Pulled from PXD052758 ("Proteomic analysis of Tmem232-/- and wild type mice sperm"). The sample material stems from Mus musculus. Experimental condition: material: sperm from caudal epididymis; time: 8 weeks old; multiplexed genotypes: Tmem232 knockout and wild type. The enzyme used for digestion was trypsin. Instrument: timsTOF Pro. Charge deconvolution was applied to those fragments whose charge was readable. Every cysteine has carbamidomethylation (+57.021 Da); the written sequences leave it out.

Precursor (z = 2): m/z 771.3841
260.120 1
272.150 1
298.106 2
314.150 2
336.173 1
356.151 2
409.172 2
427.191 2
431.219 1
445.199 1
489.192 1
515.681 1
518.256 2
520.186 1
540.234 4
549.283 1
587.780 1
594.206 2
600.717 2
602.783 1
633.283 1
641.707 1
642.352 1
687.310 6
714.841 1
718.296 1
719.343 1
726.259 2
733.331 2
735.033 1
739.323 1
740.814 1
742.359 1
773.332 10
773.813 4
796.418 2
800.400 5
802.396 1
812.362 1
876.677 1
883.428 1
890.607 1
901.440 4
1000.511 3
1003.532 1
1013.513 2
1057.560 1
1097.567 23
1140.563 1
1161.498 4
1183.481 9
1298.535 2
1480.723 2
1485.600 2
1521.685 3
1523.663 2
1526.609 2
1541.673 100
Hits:
1. SATGQPVTIFYSDR | almost certain
Mods: none
Elemental formula: C68H104N18O23
Monoisotopic mass: 1540.7522 Da
Mass error: +1.0 ppm
Intensity explained: 23%
Neutral mass: 1540.754 Da
Order not fixed by the main ion series: S1-T3, G4-Q5, Y11-R14
Labelled peaks: 260.12 -> b3, 427.19 -> b5-H2O, 445.20 -> b5, 540.23 -> y4, 549.28 -> y9++, 687.31 -> y5, 719.34 -> y13-NH3++, 742.36 -> b8, 800.40 -> y6, 883.43 -> y7-H2O, 901.44 -> y7, 1000.51 -> y8, 1097.57 -> y9